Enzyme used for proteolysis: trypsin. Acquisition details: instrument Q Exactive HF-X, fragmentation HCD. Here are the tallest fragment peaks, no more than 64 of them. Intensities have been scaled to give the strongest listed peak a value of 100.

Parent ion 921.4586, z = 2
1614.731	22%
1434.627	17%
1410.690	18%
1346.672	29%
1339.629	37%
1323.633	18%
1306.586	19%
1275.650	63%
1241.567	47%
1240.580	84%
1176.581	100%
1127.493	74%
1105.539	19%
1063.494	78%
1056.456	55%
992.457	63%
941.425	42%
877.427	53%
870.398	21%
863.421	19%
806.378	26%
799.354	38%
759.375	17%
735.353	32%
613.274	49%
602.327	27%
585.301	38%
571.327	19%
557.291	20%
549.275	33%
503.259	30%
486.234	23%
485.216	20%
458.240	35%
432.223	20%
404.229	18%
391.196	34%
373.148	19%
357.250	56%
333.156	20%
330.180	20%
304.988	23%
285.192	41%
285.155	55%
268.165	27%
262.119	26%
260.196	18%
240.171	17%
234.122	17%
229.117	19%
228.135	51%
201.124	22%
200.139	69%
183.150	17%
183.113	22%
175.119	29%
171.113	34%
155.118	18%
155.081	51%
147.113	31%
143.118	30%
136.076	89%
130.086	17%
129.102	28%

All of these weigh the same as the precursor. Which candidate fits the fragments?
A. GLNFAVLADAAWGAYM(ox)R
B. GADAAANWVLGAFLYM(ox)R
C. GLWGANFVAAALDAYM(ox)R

Result: A, GLNFAVLADAAWGAYM(ox)R.

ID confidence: confident
Interpreted peaks:
m/z 136.076: imm Y
m/z 143.118: a2
m/z 171.113: b2
m/z 175.119: y1
m/z 285.155: b3
m/z 333.156: int. NFA
m/z 404.229: a4
m/z 432.223: b4
m/z 485.216: y3
m/z 486.234: b5-NH3
m/z 503.259: b5
m/z 549.275: y5-CH4SO
m/z 585.301: b6-NH3
m/z 602.327: b6
m/z 613.274: y5
m/z 735.353: y6-CH4SO
m/z 799.354: y6
m/z 870.398: y7
m/z 877.427: y8-CH4SO
m/z 941.425: y8
m/z 992.457: y9-CH4SO
m/z 1056.456: y9
m/z 1063.494: y10-CH4SO
m/z 1127.493: y10
m/z 1176.581: y11-CH4SO
m/z 1240.580: y11
m/z 1275.650: y12-CH4SO
m/z 1339.629: y12
m/z 1410.690: y13